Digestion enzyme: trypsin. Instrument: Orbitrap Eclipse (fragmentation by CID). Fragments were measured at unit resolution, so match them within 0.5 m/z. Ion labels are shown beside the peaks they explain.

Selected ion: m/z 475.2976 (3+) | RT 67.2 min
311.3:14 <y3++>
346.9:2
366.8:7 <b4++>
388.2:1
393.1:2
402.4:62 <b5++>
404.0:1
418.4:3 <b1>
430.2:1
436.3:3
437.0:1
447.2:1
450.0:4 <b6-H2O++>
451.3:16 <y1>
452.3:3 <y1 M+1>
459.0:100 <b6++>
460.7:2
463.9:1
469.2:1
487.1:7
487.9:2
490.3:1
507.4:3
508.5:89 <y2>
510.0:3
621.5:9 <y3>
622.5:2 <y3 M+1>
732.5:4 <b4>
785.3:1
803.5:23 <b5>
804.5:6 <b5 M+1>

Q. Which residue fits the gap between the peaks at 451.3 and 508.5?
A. Taking the difference yields 57.2, in agreement with glycine (G), residue mass 57.0.

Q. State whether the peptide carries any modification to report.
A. Yes, it is modified: a TMTpro tag on the N-terminus and a TMTpro tag on K8.

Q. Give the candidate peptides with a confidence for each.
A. [TMTpro]-IAENALGK[TMTpro] (confidence 0.98)

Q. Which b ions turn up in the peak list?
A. b1, b4, b5 and b6.

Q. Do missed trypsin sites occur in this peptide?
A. Missed cleavages: none.

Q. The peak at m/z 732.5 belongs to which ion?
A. The ion b4 gives the peak at m/z 732.5; it corresponds to the first 4 residues (IAEN), charge 1+.

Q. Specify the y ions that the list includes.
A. y1, y2 and y3.